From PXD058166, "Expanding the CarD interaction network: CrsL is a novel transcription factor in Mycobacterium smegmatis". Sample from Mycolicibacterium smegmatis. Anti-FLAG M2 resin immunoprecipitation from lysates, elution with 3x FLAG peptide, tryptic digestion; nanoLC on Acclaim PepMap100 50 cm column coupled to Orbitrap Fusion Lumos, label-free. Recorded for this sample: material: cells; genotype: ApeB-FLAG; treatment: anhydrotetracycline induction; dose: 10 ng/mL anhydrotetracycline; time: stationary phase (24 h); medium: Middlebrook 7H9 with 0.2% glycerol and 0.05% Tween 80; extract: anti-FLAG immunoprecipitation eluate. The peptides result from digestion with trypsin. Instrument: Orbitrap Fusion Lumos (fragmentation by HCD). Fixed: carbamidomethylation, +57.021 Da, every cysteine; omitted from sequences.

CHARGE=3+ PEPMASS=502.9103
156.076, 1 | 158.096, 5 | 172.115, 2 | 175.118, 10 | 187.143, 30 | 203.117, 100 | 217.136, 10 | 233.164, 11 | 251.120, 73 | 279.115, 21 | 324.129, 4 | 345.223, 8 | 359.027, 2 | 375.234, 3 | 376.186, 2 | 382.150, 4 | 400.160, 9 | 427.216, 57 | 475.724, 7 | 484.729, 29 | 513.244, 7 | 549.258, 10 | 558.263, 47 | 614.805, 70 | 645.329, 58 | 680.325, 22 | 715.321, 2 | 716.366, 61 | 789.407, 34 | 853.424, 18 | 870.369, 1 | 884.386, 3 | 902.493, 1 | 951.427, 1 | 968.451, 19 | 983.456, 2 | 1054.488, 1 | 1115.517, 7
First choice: FMIFDHAGNEVAR (99%)
PTMs: none | Formula: C67H99N19O19S | Monoisotopic mass: 1505.7085 Da | Precursor error: +0.4 ppm | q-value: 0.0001 | Taxon: Mycolicibacterium smegmatis | Measured neutral mass: 1505.709 Da
Assigned peaks:
251.120: a2
614.805: y11^2+
716.366: y7
645.329: y6
427.216: y8^2+
558.263: y10^2+
484.729: y9^2+
680.325: y12^2+
279.115: b2
968.451: y9
853.424: y8
549.258: y10-H2O^2+
175.118: y1
400.160: internal-FDH
345.223: y3
1115.517: y10
475.724: y9-H2O^2+
513.244: internal-IFDH
324.129: internal-DHA
376.186: internal-IFD
951.427: y9-NH3